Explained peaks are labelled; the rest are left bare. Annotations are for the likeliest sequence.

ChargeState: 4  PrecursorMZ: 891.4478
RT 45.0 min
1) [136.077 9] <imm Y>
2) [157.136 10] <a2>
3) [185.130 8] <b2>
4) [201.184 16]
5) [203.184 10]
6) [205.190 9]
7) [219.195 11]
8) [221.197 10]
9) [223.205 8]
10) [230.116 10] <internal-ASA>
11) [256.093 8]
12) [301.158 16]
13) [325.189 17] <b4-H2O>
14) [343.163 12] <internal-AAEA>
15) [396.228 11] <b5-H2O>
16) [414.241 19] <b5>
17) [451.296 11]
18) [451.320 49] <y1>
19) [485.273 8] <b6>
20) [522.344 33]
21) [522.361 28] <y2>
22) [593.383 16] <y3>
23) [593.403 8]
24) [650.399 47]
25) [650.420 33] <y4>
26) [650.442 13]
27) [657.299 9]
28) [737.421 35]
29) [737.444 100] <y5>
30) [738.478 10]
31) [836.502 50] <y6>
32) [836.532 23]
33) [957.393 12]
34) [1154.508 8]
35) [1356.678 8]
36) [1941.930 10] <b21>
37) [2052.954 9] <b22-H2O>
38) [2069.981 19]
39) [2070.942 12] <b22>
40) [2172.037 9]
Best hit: LASAAANTVTDAAEAVGHAGYEVGADASGVVSGAAK[iTRAQ8plex], high
Mods: an iTRAQ 8-plex tag on K36; Monoisotopic mass: 3561.7854 Da; Precursor mass error: -6.5 ppm; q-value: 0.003; Source protein: Uncharacterized protein (DS421_19g665770, A0A6B9VBK0); Observed mass: 3561.762 Da; Stretches of unproven order: L1-A2, S3-A5, N7-Y21, V23-V30

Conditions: Material from Arachis hypogaea was analysed. The sample: run type: fraction series; material: shell; extract: high-pH reversed-phase peptide fraction; itraq channels: mixed treatment conditions. Proteins were subjected to digestion with trypsin. What were the spectra measured on? TripleTOF 5600.